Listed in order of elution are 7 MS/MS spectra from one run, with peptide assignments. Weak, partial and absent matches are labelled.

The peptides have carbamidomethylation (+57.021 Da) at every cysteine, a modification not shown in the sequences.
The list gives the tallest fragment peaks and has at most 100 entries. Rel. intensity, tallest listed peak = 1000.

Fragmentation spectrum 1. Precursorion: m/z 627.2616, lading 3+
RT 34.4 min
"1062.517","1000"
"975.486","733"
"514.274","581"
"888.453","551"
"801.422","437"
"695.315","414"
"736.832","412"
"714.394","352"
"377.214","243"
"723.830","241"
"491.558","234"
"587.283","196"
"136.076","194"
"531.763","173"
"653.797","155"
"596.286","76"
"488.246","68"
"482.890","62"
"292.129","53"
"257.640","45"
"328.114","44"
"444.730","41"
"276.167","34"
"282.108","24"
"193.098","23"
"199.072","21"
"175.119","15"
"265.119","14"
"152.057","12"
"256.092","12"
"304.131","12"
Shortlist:
  AGYTT(ph)DESSSSSLHTTR, 90%
  AGYT(ph)TDESSSSSLHTTR, 10%
Theoretical neutral mass: 1878.7633 Da | Share of listed intensity explained: 83% | Backbone bonds with an ion: 12 of 16 | Taxon: Mus musculus | Measured neutral mass: 1878.763 Da
What each peak is, assuming the first: 1062.517 y(10); 975.486 y(9); 514.274 y(4); 888.453 y(8); 801.422 y(7); 695.315 y(13)-H3PO4^2; 714.394 y(6); 377.214 y(3); 587.283 y(11)-H2O^2; 136.076 imm(Y); 531.763 y(10)^2; 653.797 y(12)^2; 596.286 y(11)^2; 488.246 y(9)^2; 292.129 b(3); 257.640 y(4)^2; 444.730 y(8)^2; 276.167 y(2); 175.119 y(1); 265.119 int YT

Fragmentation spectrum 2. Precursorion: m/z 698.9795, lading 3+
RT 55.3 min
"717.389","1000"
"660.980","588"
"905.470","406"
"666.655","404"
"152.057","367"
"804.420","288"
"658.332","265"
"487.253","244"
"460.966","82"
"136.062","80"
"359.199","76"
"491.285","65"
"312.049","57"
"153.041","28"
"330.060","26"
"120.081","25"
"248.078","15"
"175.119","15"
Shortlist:
  S(ph)KSDSDTLFETSPSSVATR, 20%
  SKS(ph)DSDTLFETSPSSVATR, 15%
  SKSDS(ph)DTLFETSPSSVATR, 15%
  SKSDSDT(ph)LFETSPSSVATR, 10%
Measured neutral mass: 2093.917 Da
What each peak is, assuming the first: 717.389 y(7); 905.470 y(9); 804.420 y(8); 359.199 y(7)^2; 120.081 imm(F); 175.119 y(1)

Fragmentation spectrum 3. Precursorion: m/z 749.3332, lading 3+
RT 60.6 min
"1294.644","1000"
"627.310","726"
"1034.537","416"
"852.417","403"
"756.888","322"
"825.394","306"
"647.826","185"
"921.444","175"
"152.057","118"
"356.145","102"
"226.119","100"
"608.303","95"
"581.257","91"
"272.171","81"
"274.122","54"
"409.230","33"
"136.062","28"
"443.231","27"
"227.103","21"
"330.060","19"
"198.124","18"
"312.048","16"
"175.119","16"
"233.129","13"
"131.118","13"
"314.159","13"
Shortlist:
  LCPQPEEPYLS(ph)PQPEEPR, 99%
Theoretical neutral mass: 2244.9763 Da | Share of listed intensity explained: 75% | Backbone bonds with an ion: 5 of 17 | Taxon: Mus musculus | Measured neutral mass: 2244.978 Da
What each peak is: 1294.644 y(11)-H3PO4; 627.310 y(5); 852.417 y(7); 825.394 y(14)-H3PO4^2; 647.826 y(11)-H3PO4^2; 921.444 y(8)-H3PO4; 356.145 int PEE; 226.119 int PQ; 581.257 int PQPEE; 272.171 y(2); 274.122 b(2); 227.103 int PE; 198.124 int PQ-CO; 175.119 y(1); 314.159 y(5)^2

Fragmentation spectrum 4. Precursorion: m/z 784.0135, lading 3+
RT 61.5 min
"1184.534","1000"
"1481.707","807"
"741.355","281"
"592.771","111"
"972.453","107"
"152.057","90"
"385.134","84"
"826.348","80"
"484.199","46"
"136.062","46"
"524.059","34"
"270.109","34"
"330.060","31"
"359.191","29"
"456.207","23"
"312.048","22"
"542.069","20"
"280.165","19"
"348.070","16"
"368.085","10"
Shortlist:
  S(ph)AEDVSTVPSLPDNQFSHPDK, 90%
Theoretical neutral mass: 2349.0162 Da | Share of listed intensity explained: 87% | Backbone bonds with an ion: 5 of 20 | Taxon: Mus musculus | Measured neutral mass: 2349.019 Da
What each peak is: 1184.534 y(10); 1481.707 y(13); 741.355 y(13)^2; 592.771 y(10)^2; 972.453 y(8); 385.134 b(4)-H3PO4; 484.199 b(5)-H3PO4; 270.109 b(3)-H3PO4; 359.191 y(3); 368.085 b(3)

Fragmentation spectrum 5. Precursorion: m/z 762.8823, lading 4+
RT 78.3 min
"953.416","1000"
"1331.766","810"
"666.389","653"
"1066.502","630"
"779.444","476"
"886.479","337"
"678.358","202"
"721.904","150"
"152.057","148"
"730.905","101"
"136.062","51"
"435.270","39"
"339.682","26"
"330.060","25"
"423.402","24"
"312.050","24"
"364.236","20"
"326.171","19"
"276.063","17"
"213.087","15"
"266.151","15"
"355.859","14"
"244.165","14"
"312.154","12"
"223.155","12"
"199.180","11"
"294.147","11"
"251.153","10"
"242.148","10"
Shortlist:
  HILANECDLLES(ph)IEPDIVKPHLTSPK, 90%
Theoretical neutral mass: 3047.5039 Da | Share of listed intensity explained: 93% | Backbone bonds with an ion: 10 of 25 | Taxon: Mus musculus | Measured neutral mass: 3047.500 Da
What each peak is: 953.416 b(8); 1331.766 y(12); 666.389 y(12)^2; 1066.502 b(9); 779.444 y(7); 886.479 y(16)-H3PO4^2; 678.358 b(6); 721.904 y(13)-H2O^2; 730.905 y(13)^2; 435.270 b(4); 339.682 b(6)^2; 364.236 b(3); 326.171 int PDI; 276.063 int CD; 213.087 int PD; 266.151 b(5)-H2O^2; 244.165 y(2); 223.155 a(2); 251.153 b(2)

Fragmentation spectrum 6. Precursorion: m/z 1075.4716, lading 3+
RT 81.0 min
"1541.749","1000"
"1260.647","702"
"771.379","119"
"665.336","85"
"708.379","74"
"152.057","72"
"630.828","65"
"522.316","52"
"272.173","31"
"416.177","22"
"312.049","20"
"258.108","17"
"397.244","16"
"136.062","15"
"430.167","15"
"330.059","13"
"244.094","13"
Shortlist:
  GGEATWSGSEFEISFPDS(ph)PGAQAQADHLPR, 90%
Theoretical neutral mass: 3223.3884 Da | Share of listed intensity explained: 94% | Backbone bonds with an ion: 6 of 29 | Taxon: Mus musculus | Measured neutral mass: 3223.393 Da
What each peak is: 1541.749 y(15)-H3PO4; 1260.647 y(12); 771.379 y(15)-H3PO4^2; 665.336 y(13)-H3PO4^2; 708.379 y(6); 630.828 y(12)^2; 522.316 y(4); 272.173 y(2); 416.177 b(5); 258.108 int GEA; 244.094 b(3)

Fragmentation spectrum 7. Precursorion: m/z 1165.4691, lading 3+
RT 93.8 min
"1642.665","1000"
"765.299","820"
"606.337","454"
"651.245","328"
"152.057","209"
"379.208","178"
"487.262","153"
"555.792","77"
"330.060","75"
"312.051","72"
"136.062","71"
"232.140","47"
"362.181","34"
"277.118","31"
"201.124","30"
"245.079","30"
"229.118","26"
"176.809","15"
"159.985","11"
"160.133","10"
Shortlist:
  RPDGEEEDEEDIDLFEDIDS(ph)DESEGGLFGR, 35%
  RPDGEEEDEEDIDLFEDIDSDES(ph)EGGLFGR, 25%
Measured neutral mass: 3493.385 Da
What each peak is, assuming the first: 1642.665 b(14); 765.299 b(13)^2; 606.337 y(6); 651.245 b(11)^2; 379.208 y(3); 232.140 y(2); 362.181 y(3)-NH3; 277.118 int FE; 201.124 int DI-CO; 245.079 int ED; 229.118 int DI

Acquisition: Biological source: Mus musculus. Cleavage enzyme: trypsin. Acquisition instrument: Q Exactive Plus.